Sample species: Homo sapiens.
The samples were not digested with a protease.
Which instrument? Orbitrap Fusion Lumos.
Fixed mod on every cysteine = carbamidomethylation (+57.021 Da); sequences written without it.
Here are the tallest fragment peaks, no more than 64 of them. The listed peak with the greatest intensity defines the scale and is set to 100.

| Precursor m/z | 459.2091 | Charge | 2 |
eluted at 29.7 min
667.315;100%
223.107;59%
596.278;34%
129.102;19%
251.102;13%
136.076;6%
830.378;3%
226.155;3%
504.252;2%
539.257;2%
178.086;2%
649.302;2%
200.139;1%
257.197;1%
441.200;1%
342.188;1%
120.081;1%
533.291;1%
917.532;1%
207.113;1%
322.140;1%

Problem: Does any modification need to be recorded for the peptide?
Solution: No, none.

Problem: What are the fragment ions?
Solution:
y5: 539.257
y6 +G: 596.278
y7 +A: 667.315
y8 +Y: 830.378
b2 +SY: 251.102
b3 +A: 322.140
b7: 649.302
a2: 223.107
internal-AGGR: 342.188
immonium Y: 136.076

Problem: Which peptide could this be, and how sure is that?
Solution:
- SYAGGRGSY (0.99)

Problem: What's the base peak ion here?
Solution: The m/z 667.315 peak is y7, meaning the last 7 residues (AGGRGSY), charge 1+.

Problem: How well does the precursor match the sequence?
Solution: -0.3 ppm, based on a calculated m/z of 459.2092.